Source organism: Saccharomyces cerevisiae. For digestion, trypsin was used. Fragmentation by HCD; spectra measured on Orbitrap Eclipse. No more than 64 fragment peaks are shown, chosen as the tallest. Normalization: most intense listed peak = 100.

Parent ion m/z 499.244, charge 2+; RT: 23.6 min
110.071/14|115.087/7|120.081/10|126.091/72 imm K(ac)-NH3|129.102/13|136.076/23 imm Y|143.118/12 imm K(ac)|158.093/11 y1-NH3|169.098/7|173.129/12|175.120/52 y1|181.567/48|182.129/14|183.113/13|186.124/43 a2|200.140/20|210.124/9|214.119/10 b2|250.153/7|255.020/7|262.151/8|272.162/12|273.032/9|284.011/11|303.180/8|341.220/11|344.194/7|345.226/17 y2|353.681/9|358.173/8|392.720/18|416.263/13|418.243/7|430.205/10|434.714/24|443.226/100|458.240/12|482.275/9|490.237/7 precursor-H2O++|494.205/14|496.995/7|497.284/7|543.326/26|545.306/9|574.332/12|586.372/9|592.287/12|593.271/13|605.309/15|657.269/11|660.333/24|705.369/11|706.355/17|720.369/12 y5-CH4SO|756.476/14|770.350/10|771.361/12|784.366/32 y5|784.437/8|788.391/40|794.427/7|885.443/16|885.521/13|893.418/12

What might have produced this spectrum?
NVYM[Oxidation]EK[Acetyl]R [90%]